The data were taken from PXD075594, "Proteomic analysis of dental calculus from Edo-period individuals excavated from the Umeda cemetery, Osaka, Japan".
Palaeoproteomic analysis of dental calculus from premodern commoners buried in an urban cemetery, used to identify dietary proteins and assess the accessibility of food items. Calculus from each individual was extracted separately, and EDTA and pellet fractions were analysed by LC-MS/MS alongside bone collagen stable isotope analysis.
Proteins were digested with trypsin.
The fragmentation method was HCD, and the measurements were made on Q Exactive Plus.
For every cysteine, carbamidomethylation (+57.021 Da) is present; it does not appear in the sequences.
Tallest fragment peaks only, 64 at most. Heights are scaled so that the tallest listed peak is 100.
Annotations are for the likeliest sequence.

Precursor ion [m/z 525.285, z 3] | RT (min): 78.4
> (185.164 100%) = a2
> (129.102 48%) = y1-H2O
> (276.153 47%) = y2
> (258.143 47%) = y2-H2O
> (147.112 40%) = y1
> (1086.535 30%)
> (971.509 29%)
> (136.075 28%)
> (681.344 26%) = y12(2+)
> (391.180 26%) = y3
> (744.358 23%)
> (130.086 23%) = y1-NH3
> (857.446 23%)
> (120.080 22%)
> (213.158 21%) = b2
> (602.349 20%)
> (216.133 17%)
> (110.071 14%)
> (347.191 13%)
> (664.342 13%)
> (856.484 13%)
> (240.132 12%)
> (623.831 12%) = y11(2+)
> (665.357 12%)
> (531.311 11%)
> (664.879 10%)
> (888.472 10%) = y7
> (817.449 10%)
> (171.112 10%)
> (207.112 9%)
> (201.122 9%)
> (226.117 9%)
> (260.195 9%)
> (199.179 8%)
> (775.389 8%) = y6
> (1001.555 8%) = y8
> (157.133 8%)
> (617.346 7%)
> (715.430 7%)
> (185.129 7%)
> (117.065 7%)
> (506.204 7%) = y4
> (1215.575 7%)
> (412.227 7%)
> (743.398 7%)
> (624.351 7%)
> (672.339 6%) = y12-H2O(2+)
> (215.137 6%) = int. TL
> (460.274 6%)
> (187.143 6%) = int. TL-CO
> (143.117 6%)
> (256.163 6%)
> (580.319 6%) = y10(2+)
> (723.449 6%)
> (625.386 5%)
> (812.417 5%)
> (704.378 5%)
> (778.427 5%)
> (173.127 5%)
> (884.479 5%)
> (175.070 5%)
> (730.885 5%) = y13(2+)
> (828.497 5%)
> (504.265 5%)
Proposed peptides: {"LVDSGTLIRLN(deam)DEK": 0.99}
Explained intensity: 48% | Bond coverage: 11 of 13